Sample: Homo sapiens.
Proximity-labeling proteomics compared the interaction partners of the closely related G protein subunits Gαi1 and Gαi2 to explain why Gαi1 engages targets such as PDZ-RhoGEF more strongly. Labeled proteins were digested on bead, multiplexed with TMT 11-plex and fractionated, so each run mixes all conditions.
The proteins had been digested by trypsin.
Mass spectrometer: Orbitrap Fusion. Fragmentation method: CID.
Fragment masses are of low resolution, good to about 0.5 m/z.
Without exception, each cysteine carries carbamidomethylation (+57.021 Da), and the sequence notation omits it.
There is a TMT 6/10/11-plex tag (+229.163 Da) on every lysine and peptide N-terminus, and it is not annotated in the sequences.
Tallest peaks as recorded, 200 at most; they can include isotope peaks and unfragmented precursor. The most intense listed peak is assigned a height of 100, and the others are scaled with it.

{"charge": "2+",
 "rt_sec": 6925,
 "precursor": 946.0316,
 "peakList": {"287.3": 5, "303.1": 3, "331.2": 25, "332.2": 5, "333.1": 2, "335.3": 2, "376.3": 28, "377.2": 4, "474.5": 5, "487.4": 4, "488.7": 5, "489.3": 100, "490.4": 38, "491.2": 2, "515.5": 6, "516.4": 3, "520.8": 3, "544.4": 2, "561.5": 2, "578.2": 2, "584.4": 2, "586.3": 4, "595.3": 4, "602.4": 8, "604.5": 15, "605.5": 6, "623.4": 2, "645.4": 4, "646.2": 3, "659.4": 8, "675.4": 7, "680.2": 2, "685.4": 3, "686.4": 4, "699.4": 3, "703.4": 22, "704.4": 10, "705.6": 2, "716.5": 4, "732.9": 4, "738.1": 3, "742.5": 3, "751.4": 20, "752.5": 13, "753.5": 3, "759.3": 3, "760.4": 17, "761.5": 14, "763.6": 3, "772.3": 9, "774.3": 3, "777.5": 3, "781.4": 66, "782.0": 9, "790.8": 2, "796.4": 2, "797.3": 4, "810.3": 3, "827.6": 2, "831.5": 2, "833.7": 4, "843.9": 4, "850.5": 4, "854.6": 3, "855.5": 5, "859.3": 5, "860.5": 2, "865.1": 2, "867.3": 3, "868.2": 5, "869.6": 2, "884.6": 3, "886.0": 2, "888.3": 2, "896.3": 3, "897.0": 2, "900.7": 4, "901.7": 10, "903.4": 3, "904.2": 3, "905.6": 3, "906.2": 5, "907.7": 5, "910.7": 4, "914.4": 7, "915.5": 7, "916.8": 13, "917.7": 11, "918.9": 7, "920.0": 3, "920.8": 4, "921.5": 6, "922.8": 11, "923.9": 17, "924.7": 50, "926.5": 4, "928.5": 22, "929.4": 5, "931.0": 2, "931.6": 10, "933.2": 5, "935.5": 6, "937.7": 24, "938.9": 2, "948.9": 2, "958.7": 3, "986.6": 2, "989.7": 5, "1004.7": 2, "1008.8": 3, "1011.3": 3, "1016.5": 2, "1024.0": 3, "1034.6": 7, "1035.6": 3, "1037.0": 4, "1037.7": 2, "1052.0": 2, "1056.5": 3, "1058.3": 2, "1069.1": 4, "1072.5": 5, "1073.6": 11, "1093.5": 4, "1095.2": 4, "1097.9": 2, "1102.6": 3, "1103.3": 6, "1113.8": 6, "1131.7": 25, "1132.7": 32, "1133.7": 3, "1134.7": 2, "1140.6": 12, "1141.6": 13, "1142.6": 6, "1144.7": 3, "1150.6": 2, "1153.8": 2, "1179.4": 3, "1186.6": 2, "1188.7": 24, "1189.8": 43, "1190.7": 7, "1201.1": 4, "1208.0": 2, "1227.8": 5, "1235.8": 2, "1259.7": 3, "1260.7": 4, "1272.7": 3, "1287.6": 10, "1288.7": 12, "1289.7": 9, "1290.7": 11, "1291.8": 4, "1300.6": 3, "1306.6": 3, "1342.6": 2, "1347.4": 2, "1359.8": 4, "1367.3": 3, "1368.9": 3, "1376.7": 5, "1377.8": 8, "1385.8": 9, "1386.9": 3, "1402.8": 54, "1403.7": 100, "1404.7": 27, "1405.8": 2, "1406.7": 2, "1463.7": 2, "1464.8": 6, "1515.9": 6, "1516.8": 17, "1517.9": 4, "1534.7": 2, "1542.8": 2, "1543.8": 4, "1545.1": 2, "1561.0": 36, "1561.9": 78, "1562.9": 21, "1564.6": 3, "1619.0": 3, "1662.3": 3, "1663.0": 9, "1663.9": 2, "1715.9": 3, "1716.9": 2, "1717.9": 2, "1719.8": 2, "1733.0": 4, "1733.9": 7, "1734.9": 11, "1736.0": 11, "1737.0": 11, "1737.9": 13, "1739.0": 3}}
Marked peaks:
376.3,y1
489.3,y2
604.5,y3
751.4,y4
850.5,y5
1034.6,y7
1131.7,y8
1188.7,y9
1289.7,y10
1376.7,y11
1561.0,y13
781.4,y13 2+
331.2,b1
602.4,b4
703.4,b5
760.4,b6
1140.6,b10
1287.6,b11
1402.8,b12
1515.9,b13
1359.8,y11-NH3
1542.8,y13-H2O
1543.8,y13-NH3
584.4,b4-H2O
685.4,b5-H2O
742.5,b6-H2O
926.5,b8-H2O
487.4,a3
675.4,a5
377.2,y1 iso1
490.4,y2 iso1
605.5,y3 iso1
704.4,b5 iso1
752.5,y4 iso1
1035.6,y7 iso1
Rank 1: TPSSTGPSPVFDIK
Confidence: 99%
Modifications: only the fixed ones
Formula: C80[13C]8H141N17[15N]2O26
Theoretical neutral mass: 1890.0504 Da
Precursor mass error: -0.9 ppm
Matched intensity: 35%
Cleavages seen: 11 of 13
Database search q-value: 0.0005
From protein: Receptor-type tyrosine-protein phosphatase eta (PTPRJ, Q12913)
Location: 113-126
Precursor neutral mass: 1890.049 Da
Stretches of unproven order: P2-S3, S8-P9